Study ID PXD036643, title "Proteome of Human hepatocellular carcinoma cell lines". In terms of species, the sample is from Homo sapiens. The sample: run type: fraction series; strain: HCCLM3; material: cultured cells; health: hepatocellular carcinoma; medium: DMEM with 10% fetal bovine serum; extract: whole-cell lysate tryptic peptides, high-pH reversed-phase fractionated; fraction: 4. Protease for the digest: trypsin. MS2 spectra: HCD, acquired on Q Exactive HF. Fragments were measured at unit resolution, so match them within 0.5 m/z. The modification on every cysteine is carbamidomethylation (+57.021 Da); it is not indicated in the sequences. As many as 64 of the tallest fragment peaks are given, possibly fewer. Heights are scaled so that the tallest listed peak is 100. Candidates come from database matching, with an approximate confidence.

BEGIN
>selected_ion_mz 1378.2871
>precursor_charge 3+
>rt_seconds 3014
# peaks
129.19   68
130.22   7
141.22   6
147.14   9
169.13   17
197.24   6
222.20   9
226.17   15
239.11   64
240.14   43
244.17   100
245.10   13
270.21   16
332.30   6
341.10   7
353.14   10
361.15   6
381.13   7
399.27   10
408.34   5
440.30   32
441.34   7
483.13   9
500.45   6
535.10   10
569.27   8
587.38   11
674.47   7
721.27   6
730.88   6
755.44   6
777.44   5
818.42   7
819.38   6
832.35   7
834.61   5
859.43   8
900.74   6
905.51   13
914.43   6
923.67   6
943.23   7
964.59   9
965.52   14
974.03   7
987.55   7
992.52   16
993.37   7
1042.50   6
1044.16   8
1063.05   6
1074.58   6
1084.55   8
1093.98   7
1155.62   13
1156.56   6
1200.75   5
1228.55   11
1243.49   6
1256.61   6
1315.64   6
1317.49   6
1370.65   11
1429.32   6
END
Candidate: QKPATETSMNTASHSLCEQTMVNSENTYSSGSSFPVPK (90%)
Modified residues: only the fixed ones
Molecular formula: C171H270N48O65S3
Calculated monoisotopic mass: 4131.8460 Da
Precursor mass error: -1.6 ppm
Explained intensity: 51%
Cleavages seen: 10 of 37
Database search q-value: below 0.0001
Order not shown by the fragments: Q1-E25, G31-S33, P35-V36
Labelled peaks: 244.17: y2, 129.19: b2 2+ or y1-H2O, 239.11: b2-H2O, 440.30: y4, 992.52: y10, 226.17: y2-H2O, 905.51: y9, 1155.62: y11, 587.38: y5, 1370.65: y13, 147.14: y1, 993.37: y10 isotope, 441.34: y4 isotope, 818.42: y8, 1243.49: b12-NH3, 1256.61: y12, 1156.56: y11 isotope, 408.34: b4-NH3